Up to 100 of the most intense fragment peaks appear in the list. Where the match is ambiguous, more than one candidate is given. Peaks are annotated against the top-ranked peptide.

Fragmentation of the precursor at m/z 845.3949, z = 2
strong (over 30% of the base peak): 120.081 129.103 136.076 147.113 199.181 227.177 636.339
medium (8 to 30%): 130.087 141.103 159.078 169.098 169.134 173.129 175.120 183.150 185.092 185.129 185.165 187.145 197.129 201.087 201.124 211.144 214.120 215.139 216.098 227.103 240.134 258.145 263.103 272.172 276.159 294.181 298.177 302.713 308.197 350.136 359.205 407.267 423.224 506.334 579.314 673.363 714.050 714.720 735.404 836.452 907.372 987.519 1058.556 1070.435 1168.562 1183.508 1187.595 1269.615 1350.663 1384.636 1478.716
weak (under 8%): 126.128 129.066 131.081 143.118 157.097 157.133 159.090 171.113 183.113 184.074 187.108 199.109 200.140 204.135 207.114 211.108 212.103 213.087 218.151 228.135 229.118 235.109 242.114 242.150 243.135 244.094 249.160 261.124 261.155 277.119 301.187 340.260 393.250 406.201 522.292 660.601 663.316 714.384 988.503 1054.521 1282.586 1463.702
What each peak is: 120.081 -> immonium F, 129.103 -> y1-H2O, 130.087 -> y1-NH3, 131.081 -> a2, 147.113 -> y1, 159.078 -> b2, 159.090 -> immonium W, 214.120 -> internal VGG, 258.145 -> y2-H2O, 276.159 -> y2, 350.136 -> internal SFD, 406.201 -> y3-NH3, 423.224 -> y3, 522.292 -> y4, 579.314 -> y5, 636.339 -> y6, 735.404 -> y7, 836.452 -> y8, 1054.521 -> y9, 1168.562 -> y10, 1269.615 -> y11, 1384.636 -> y12
Proposed peptides:
#1 ASFDTNW[+31.9898]TVGGVFEK - 90%
PTMs: dioxidation on W7
Molecular formula: C76H108N18O26
Calculated monoisotopic mass: 1688.7682 Da
Precursor error: +4.2 ppm
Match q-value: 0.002
From protein: Mitochondrial import receptor subunit TOM40 homolog (tomm-40, Q18090)
Location: 255-269
Organism: Caenorhabditis elegans
Neutral mass: 1688.775 Da

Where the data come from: Organisms in this study: Caenorhabditis elegans and Homo sapiens. Proteins were digested with trypsin. MS/MS on Q Exactive HF, fragmentation by HCD.